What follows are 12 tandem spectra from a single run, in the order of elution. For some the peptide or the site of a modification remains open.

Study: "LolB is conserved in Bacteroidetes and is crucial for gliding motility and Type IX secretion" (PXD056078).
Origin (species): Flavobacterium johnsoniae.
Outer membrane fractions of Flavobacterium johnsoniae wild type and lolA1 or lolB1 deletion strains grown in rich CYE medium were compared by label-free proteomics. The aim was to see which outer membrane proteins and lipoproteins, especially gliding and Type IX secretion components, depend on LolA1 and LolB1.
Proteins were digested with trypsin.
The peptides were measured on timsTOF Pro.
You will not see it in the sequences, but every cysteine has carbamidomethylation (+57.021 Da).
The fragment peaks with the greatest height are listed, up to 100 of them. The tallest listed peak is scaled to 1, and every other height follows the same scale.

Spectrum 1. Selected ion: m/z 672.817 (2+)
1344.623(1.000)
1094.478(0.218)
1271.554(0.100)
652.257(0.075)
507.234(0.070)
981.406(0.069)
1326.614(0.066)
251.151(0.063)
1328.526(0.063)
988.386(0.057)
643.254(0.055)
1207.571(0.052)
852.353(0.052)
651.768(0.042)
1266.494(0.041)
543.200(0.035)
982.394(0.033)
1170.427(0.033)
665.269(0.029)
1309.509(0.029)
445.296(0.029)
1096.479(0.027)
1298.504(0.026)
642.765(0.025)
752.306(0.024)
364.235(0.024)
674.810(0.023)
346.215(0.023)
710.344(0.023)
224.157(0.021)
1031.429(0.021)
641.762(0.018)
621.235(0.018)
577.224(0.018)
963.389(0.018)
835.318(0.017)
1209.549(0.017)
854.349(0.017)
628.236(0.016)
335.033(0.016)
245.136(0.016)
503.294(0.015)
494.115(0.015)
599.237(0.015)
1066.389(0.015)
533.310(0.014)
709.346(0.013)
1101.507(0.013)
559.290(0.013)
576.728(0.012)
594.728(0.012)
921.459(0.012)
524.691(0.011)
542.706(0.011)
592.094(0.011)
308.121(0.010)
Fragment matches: 1344.62 = precursor, 1094.48 = y_9, 507.23 = y_4, 981.41 = y_8, 251.15 = b_2, 1207.57 = y_10, 852.35 = y_7, 364.24 = b_3, 963.39 = y_8-H2O, 835.32 = y_7-NH3, 709.35 = b_6
Best match: HLLETDESMNR
Estimated probability: 0.99
Could also be: none close
Calculated monoisotopic mass: 1343.6140 Da
Cleavages seen: 6 of 10
Taxon: Flavobacterium johnsoniae

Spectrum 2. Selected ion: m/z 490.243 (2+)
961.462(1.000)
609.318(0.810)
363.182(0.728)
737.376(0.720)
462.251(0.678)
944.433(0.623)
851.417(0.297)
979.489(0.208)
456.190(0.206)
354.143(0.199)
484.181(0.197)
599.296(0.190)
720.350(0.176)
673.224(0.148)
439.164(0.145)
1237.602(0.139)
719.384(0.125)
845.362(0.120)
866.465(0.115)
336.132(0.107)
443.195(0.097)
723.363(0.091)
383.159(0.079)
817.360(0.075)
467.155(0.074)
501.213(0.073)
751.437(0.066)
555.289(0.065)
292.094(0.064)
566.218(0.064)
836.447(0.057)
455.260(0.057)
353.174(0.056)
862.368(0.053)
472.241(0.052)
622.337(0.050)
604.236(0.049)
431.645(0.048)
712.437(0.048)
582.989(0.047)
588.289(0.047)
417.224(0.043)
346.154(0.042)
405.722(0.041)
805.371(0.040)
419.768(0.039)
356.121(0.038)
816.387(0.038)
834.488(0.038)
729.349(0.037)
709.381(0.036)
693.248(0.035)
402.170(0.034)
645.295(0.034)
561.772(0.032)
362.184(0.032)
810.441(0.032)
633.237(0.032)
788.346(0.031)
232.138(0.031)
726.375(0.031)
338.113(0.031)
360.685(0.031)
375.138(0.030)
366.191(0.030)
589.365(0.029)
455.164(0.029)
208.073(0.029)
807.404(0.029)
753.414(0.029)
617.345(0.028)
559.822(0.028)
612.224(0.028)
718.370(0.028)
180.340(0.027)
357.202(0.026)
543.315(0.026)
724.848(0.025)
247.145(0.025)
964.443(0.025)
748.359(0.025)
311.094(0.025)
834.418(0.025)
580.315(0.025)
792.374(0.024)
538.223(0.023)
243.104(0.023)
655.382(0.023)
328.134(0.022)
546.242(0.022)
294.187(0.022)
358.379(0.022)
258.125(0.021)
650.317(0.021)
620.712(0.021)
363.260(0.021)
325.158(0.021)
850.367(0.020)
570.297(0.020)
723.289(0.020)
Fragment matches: 609.32 = y_5, 363.18 = y_3, 737.38 = y_6, 462.25 = y_4, 851.42 = y_7, 354.14 = b_3-NH3, 599.30 = b_5-H2O, 720.35 = y_6-NH3, 501.21 = b_4-NH3, 346.15 = y_3-NH3, 805.37 = b_7, 788.35 = b_7-NH3, 232.14 = y_2, 360.69 = y_6-NH3++, 247.15 = FV internal, 748.36 = b_6, 243.10 = b_2
Best match: QNQFVMGR
Estimated probability: 0.99
Could also be: none close
Calculated monoisotopic mass: 978.4705 Da
Cleavages seen: 7 of 7

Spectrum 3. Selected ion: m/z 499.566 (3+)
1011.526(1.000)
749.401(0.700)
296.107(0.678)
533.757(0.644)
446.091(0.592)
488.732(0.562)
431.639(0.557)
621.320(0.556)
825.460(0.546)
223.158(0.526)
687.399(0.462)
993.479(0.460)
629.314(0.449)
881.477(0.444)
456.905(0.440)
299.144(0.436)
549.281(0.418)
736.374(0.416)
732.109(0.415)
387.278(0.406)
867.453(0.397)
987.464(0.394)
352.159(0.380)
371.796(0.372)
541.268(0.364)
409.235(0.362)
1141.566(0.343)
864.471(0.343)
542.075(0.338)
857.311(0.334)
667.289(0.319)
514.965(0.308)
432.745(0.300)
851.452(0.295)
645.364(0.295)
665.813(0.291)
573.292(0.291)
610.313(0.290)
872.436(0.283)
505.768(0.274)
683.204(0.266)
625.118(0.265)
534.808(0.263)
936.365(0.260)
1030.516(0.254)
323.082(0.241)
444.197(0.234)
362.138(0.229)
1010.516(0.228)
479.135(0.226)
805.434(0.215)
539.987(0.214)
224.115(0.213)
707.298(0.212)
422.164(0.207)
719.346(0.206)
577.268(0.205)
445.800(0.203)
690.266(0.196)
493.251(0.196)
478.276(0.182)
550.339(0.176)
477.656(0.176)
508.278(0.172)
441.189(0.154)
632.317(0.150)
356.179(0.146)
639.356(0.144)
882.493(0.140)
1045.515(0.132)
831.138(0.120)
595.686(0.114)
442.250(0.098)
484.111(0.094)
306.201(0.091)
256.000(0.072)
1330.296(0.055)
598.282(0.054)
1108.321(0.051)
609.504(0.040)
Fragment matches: 296.11 = a_2, 881.48 = y_7, 864.47 = y_7-NH3, 667.29 = b_10-NH3++, 505.77 = y_8++, 1010.52 = y_8, 508.28 = y_4-NH3, 639.36 = y_5
Best match: CYYEELNHLQK
Estimated probability: 0.90
Could also be: none close
Calculated monoisotopic mass: 1495.6766 Da
Cleavages seen: 3 of 10
Taxon: Flavobacterium johnsoniae

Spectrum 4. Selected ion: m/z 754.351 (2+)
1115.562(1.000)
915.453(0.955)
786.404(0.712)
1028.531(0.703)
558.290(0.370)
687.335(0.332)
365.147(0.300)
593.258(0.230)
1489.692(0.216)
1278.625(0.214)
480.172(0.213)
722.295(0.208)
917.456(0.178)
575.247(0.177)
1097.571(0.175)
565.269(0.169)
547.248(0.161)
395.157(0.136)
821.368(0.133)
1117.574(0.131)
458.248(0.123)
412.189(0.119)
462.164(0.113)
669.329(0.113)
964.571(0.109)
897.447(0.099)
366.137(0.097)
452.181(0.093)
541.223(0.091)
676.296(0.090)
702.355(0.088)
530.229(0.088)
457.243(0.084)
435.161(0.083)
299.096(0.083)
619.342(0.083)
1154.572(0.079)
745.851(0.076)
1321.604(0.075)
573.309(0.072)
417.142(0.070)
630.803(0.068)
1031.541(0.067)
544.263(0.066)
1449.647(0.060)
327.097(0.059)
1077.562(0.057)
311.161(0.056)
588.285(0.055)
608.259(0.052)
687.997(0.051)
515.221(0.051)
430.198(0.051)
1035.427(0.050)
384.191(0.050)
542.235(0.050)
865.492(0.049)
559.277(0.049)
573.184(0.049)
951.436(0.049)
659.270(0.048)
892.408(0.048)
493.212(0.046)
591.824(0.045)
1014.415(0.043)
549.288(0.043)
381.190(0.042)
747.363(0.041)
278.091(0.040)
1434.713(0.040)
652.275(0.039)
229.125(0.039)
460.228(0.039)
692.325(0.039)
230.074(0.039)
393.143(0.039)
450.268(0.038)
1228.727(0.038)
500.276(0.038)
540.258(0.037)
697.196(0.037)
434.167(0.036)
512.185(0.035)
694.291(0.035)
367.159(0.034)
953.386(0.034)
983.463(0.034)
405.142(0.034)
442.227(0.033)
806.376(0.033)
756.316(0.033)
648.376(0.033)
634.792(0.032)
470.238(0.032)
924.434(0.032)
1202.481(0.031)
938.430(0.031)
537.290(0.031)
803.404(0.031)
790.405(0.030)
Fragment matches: 1115.56 = y_9, 915.45 = y_7, 786.40 = y_6, 1028.53 = y_8, 558.29 = y_4, 687.34 = y_5, 365.15 = a_4, 593.26 = b_6, 1278.63 = y_10, 480.17 = b_5, 722.30 = b_7, 575.25 = b_6-H2O, 821.37 = b_8, 412.19 = TFY internal, 462.16 = b_5-H2O, 669.33 = y_5-H2O, 452.18 = a_5, 457.24 = y_3, 230.07 = b_3, 393.14 = b_4
Best match: GGDYSLEVETFYK
Estimated probability: 0.99
Could also be: none close
Calculated monoisotopic mass: 1506.6878 Da
Cleavages seen: 8 of 12
Taxon: Flavobacterium johnsoniae

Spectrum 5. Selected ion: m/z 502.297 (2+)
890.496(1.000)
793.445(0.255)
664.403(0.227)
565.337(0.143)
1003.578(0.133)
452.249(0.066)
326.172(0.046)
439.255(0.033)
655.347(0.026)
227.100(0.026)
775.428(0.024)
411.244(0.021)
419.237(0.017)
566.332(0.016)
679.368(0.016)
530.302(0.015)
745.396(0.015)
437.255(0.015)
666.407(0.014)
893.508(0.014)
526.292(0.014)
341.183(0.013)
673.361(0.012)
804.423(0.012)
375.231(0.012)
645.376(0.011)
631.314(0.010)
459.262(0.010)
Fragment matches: 890.50 = y_8, 793.45 = y_7, 664.40 = y_6, 565.34 = y_5, 1003.58 = precursor, 452.25 = y_4, 326.17 = PEV internal, 439.26 = b_4, 775.43 = y_7-H2O
Best match: LPEVISFAK
Estimated probability: 0.99
Could also be: none close
Calculated monoisotopic mass: 1002.5750 Da
Cleavages seen: 5 of 8
Taxon: Flavobacterium johnsoniae

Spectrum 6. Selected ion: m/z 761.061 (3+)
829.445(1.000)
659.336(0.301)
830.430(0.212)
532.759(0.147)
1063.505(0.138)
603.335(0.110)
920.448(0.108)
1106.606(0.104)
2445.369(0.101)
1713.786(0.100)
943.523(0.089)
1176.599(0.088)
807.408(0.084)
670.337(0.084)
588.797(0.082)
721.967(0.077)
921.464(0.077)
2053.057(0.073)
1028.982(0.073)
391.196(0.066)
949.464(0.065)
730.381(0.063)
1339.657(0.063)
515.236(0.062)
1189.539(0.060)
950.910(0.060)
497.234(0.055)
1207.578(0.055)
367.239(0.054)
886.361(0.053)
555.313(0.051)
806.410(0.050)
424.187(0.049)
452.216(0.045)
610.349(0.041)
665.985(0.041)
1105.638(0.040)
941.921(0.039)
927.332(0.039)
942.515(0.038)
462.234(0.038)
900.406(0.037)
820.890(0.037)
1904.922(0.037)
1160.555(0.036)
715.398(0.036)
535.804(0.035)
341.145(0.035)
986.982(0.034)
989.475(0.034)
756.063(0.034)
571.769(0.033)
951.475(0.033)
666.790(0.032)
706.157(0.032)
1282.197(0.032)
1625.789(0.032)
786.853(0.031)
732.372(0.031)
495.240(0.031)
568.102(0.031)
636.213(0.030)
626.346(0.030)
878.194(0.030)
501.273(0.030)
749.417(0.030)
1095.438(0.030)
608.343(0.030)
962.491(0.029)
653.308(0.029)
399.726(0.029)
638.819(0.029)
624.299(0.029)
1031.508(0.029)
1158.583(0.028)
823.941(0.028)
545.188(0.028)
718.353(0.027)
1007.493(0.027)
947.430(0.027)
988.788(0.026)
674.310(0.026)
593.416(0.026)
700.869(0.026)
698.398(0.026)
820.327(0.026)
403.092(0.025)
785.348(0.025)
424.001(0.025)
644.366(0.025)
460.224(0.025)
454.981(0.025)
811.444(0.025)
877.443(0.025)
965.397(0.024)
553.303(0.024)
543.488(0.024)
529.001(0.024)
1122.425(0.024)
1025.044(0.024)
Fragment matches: 829.45 = y_8, 1063.51 = b_10, 603.34 = y_6, 1176.60 = b_11, 391.20 = b_3, 1339.66 = b_12, 942.52 = y_9, 341.15 = PEGG internal, 989.48 = b_9-NH3, 1158.58 = b_11-H2O, 460.22 = b_4-H2O, 811.44 = y_8-H2O, 877.44 = b_8, 553.30 = y_10++
Best match: NIYSGTIQEGIYLPEGGTIQK
Estimated probability: 0.90
Could also be: none close
Calculated monoisotopic mass: 2280.1638 Da
Cleavages seen: 7 of 20
Apparently also in the isolation window: GITITSAATTCTWNFPTEQGK, 3+, precursor 762.04. Ions: 644.37 = b_7, 659.34 = y_6, 715.40 = b_8, 806.41 = y_7, 920.45 = y_8, 1207.58 = y_10

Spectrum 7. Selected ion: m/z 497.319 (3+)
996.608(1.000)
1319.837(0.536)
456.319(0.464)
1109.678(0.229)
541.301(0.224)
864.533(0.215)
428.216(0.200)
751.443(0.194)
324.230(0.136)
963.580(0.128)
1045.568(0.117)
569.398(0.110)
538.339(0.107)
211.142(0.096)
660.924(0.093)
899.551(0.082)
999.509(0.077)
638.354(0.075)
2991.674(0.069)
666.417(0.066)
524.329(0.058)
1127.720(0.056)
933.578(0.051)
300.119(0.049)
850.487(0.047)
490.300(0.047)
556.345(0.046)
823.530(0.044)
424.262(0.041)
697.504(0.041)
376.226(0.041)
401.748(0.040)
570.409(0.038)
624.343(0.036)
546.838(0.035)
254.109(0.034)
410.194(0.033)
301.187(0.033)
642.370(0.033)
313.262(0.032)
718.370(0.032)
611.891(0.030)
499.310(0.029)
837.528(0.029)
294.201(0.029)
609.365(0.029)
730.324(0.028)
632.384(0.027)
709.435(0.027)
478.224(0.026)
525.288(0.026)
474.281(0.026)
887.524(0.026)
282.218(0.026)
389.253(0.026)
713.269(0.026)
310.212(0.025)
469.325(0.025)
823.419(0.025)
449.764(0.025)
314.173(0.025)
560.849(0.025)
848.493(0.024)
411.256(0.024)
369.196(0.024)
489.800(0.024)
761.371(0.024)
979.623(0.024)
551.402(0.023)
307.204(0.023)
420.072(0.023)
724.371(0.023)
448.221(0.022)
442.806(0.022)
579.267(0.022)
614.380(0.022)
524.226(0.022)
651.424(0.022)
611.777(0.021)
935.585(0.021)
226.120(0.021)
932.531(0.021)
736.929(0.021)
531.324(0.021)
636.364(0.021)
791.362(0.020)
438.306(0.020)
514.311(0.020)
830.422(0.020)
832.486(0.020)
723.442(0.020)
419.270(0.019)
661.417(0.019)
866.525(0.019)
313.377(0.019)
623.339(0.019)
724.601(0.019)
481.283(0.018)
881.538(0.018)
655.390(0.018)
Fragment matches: 996.61 = y_9, 1319.84 = y_12, 456.32 = y_4, 1109.68 = y_10, 541.30 = PSDKL internal, 428.22 = PSDK internal, 324.23 = IPL internal, 569.40 = y_5, 211.14 = IP internal, 899.55 = y_8, 638.35 = PSDKLP internal, 300.12 = PSD internal, 490.30 = y_9-NH3++, 697.50 = y_6, 546.84 = y_10-NH3++, 611.89 = y_11++, 310.21 = PIV internal, 489.80 = y_9-H2O++, 614.38 = b_12-NH3++, 651.42 = y_12-H2O++, 438.31 = y_4-H2O, 623.34 = PLIPSD internal, 881.54 = y_8-H2O
Best match: GIPLIPSDKLPIVK
Estimated probability: 0.99
Could also be: none close
Calculated monoisotopic mass: 1488.9280 Da
Cleavages seen: 8 of 13

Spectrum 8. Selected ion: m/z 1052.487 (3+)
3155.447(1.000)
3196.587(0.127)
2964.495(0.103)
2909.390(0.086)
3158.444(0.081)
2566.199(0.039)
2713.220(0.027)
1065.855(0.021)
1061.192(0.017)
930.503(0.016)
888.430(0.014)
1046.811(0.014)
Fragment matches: 3155.45 = precursor, 2909.39 = y_25, 2566.20 = y_22, 2713.22 = y_23, 888.43 = b_8, 1046.81 = precursor-NH3+++
Best match: MDPVFGQLSFDDHEQIVFCNDKDTGLK
Estimated probability: 0.60
Could also be: none close

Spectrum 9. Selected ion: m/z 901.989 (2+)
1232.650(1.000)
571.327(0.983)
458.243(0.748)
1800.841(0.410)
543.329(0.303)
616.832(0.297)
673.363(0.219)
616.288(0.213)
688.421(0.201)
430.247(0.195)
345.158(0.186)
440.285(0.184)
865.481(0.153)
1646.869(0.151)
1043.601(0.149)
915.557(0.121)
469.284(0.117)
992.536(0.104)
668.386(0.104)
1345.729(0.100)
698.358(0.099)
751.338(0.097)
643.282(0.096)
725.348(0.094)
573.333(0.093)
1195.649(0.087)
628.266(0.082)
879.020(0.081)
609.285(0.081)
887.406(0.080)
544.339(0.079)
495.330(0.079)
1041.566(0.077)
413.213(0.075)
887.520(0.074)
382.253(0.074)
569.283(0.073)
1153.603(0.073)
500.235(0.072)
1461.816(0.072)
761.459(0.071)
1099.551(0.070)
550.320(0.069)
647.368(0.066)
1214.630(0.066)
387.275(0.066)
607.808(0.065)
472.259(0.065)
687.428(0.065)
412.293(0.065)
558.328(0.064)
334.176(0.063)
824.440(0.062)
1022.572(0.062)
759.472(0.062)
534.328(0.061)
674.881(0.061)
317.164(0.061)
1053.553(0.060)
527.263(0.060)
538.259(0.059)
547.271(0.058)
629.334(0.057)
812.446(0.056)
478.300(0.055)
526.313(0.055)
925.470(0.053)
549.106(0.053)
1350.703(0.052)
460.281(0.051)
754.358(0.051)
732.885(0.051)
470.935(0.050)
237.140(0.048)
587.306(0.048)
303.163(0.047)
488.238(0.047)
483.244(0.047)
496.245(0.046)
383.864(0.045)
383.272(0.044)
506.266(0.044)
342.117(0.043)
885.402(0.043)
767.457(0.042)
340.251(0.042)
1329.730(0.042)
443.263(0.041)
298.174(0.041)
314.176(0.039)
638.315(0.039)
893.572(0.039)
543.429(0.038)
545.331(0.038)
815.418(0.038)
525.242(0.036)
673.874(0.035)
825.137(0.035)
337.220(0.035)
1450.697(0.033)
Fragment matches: 1232.65 = y_12, 571.33 = b_6, 458.24 = b_5, 543.33 = a_6, 616.83 = y_12++, 673.36 = y_13++, 688.42 = y_6, 430.25 = a_5, 345.16 = b_4, 1646.87 = y_16, 668.39 = b_7, 1345.73 = y_13, 1214.63 = y_12-H2O, 387.28 = y_3, 317.16 = a_4, 812.45 = b_9, 925.47 = b_10-H2O, 815.42 = y_16-NH3++
Best match: GVMGIIPGSMTAPGFLVR
Estimated probability: 0.90
Could also be: none close
Calculated monoisotopic mass: 1801.9583 Da
Cleavages seen: 8 of 17

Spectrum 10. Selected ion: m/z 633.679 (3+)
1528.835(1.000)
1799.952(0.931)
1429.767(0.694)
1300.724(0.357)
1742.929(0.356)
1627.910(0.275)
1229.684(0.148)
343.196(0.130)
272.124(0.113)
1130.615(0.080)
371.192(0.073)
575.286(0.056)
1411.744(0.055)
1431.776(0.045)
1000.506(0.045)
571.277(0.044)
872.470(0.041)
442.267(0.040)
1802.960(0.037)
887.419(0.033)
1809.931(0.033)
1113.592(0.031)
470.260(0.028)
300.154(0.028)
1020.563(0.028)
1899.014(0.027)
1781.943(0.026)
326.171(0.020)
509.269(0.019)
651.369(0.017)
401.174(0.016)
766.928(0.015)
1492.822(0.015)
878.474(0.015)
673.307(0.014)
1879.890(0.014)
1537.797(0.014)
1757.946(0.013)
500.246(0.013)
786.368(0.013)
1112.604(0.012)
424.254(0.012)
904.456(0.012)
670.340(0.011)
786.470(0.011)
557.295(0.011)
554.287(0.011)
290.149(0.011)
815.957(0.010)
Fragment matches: 1528.84 = y_13, 1799.95 = y_16, 1429.77 = y_12, 1300.72 = y_11, 1742.93 = y_15, 1627.91 = y_14, 1229.68 = y_10, 343.20 = a_4, 272.12 = b_3, 1130.62 = y_9, 371.19 = b_4, 575.29 = y_4, 1411.74 = y_12-H2O, 1000.51 = y_8-NH3, 442.27 = a_5, 887.42 = y_7-NH3, 1113.59 = y_9-NH3, 470.26 = b_5, 300.15 = VEA internal, 1899.01 = precursor, 1781.94 = y_16-H2O, 509.27 = y_8++, 401.17 = y_3-H2O, 786.37 = y_6-NH3, 1112.60 = y_9-H2O, 904.46 = y_7, 670.34 = b_7, 557.30 = y_9-NH3++, 290.15 = y_2
Best match: VGDVVEAVILTLDREDR
Estimated probability: 0.99
Could also be: none close
Calculated monoisotopic mass: 1898.0109 Da
Cleavages seen: 12 of 16
Taxon: Flavobacterium johnsoniae

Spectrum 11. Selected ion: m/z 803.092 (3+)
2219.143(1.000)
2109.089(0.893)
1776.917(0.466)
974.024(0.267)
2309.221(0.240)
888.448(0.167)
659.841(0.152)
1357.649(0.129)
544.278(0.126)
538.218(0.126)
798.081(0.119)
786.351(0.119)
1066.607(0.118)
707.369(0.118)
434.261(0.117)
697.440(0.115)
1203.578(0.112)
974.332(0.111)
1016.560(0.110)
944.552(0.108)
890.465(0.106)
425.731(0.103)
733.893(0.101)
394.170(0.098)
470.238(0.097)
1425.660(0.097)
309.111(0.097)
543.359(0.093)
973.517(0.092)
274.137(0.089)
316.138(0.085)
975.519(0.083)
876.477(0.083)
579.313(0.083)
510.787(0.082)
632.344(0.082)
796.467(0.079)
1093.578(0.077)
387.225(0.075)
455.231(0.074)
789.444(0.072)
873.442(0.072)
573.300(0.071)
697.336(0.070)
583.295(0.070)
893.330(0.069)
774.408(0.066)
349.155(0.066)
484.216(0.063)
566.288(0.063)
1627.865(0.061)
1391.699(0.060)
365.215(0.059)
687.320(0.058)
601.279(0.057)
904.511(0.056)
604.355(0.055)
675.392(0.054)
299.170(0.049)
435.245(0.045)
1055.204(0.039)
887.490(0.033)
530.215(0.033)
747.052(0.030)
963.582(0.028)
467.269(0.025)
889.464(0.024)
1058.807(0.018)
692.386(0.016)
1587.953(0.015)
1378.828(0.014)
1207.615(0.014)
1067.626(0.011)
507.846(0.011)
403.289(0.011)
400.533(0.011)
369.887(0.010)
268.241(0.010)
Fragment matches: 2219.14 = y_20-H2O, 2109.09 = y_19, 888.45 = y_16++, 659.84 = y_11++, 434.26 = y_3, 973.52 = y_18++, 632.34 = b_6, 387.23 = ISSV internal, 299.17 = b_3
Best match: VAQYGISSVIALADDDLIEKMR
Estimated probability: 0.60
Could also be: none close

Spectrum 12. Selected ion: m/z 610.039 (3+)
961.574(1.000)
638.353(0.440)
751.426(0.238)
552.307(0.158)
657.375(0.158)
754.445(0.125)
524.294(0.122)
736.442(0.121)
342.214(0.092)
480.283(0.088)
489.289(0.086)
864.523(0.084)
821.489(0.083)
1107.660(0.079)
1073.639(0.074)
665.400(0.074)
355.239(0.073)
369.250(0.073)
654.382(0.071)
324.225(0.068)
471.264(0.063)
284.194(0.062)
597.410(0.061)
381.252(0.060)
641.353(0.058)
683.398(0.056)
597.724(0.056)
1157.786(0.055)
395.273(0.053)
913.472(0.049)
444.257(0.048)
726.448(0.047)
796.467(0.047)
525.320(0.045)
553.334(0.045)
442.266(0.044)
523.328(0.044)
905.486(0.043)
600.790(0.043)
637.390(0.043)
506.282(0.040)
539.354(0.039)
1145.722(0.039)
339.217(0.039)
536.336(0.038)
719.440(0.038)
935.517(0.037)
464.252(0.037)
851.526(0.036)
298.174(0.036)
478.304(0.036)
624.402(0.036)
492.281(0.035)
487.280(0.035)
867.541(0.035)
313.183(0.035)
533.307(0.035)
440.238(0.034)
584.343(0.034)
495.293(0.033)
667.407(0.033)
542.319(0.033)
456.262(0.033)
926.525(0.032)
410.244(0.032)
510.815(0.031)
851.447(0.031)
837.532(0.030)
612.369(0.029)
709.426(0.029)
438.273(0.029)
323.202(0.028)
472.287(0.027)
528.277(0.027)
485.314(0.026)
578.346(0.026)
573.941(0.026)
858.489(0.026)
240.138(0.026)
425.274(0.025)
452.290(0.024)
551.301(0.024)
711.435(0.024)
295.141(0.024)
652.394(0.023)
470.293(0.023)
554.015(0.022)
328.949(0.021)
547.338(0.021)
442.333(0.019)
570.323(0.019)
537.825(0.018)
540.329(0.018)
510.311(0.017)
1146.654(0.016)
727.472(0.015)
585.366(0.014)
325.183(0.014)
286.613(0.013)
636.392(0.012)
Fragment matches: 961.57 = y_9, 638.35 = y_6, 751.43 = y_7, 552.31 = b_7-H2O, 754.45 = b_9, 736.44 = b_9-H2O, 480.28 = y_4, 864.52 = y_8, 665.40 = b_8-H2O, 683.40 = b_8, 726.45 = a_9, 553.33 = PLLSAA internal, 867.54 = b_10, 472.29 = y_9-H2O++, 570.32 = b_7, 537.83 = y_10++
Best match: AAAIVGSLALPLLSAAVYK
Estimated probability: 0.90
Could also be: none close
Calculated monoisotopic mass: 1827.0870 Da
Cleavages seen: 8 of 18